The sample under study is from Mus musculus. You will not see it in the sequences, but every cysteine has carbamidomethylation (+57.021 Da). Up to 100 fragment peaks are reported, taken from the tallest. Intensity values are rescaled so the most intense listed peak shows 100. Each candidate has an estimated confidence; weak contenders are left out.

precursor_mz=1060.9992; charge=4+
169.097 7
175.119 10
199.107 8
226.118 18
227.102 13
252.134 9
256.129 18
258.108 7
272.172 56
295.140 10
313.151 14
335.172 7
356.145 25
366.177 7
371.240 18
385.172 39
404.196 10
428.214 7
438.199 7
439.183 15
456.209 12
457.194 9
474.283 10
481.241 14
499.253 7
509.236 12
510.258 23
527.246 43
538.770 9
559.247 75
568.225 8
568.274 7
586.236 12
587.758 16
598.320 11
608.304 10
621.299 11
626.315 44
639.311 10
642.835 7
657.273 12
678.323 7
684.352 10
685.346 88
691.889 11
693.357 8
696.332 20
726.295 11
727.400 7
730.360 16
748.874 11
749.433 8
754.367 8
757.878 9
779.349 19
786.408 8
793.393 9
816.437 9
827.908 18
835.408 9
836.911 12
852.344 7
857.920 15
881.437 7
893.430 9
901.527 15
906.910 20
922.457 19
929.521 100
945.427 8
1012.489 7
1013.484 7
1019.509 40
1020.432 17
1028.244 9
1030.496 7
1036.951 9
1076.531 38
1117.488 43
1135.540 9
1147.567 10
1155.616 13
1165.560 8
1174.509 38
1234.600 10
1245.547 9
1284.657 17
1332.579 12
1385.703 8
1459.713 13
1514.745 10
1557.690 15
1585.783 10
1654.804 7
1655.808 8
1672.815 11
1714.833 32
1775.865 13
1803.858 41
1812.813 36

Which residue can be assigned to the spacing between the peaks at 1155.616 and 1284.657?
Between the peaks lies a gap of 129.041, matching glutamate (E), for which the residue mass is 129.043.

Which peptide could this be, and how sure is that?
GFLRPSASLPEETEASMPTADAAVPASPQSAGPPAS(ph)PGCVPR
Posterior probability: 99%

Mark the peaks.
- 175.119: y_1
- 272.172: y_2
- 371.240: y_3
- 685.346: y_6
- 852.344: y_7
- 1020.432: y_9
- 1117.488: y_10
- 559.247: y_10 2+
- 1174.509: y_11
- 587.758: y_11 2+
- 1245.547: y_12
- 1332.579: y_13
- 1557.690: y_15
- 779.349: y_15 2+
- 1812.813: y_18
- 906.910: y_18 2+
- 474.283: b_4
- 816.437: b_8
- 929.521: b_9
- 1155.616: b_11
- 1284.657: b_12
- 642.835: b_12 2+
- 1385.703: b_13
- 693.357: b_13 2+
- 1514.745: b_14
- 757.878: b_14 2+
- 1585.783: b_15
- 793.393: b_15 2+
- 1672.815: b_16
- 836.911: b_16 2+
- 1803.858: b_17
- 1165.560: b_23 2+
- 754.367: y_7-H3PO4
- 922.457: y_9-H3PO4
- 1019.509: y_10-H3PO4
- 510.258: y_10-H3PO4 2+
- 1076.531: y_11-H3PO4
- 538.770: y_11-H3PO4 2+
- 1147.567: y_12-H3PO4
- 1234.600: y_13-H3PO4
- 1459.713: y_15-H3PO4
- 730.360: y_15-H3PO4 2+
- 1714.833: y_18-H3PO4
- 857.920: y_18-H3PO4 2+
- 684.352: b_13-H2O 2+
- 748.874: b_14-H2O 2+
- 1654.804: b_16-H2O
- 827.908: b_16-H2O 2+
- 893.430: b_17-H2O 2+
- 901.527: a_9
- 1775.865: a_17
- 169.097: internal PA
- 199.107: internal PT
- 226.118: internal PQ
- 227.102: internal PE
- 252.134: internal GPP
- 256.129: internal PSA
- 258.108: internal ADA
- 295.140: internal SPQ-H2O
- 313.151: internal SPQ
- 356.145: internal PEE
- 385.172: internal PTAD
- 456.209: internal PTADA
- 457.194: internal PEET
- 481.241: internal PASPQ
- 527.246: internal PTADAA
- 568.274: internal PASPQS
- 586.236: internal PEETE
- 657.273: internal PEETEA
- 1655.808: b_16-H2O isotope

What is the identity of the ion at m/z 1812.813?
m/z: 1812.813 | Ion: y_18 | Description: the last 18 residues (PASPQSAGPPASPGCVPR), charge 1+

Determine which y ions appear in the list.
y1, y2, y3, y6, y7, y9, y10, y11, y12, y13, y15 and y18.

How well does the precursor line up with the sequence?
The expected m/z is 1060.9974, making the error +1.7 ppm.